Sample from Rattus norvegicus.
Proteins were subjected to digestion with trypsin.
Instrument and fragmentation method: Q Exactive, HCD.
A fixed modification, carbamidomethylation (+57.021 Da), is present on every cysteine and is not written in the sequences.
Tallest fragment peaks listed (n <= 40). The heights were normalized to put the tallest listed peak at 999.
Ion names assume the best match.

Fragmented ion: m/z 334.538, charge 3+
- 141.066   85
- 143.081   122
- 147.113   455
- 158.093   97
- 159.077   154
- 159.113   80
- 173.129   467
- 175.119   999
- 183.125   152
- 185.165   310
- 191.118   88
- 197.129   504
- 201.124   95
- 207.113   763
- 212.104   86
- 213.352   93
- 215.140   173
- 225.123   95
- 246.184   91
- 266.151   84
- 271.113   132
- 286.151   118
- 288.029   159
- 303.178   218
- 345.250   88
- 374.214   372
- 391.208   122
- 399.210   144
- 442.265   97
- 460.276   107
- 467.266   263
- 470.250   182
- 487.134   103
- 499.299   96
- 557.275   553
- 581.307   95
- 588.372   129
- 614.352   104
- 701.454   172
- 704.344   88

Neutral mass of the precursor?
Computed: 1000.592 Da. Method: (m/z − 1.00728) × 3.

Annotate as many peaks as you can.
147.11 (y1) | 246.18 (y2) | 345.25 (y3) | 173.13 (y3^2) | 460.28 (y4) | 588.37 (y5) | 701.45 (y6) | 143.08 (b2) | 442.27 (y4-H2O) | 212.10 (b3-H2O)

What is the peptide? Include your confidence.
{"AASALKDVVK": "99%"}

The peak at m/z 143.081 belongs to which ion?
Assignment for m/z 143.081: b2, i.e. the first 2 residues (AA), charge 1+.

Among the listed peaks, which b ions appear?
b2.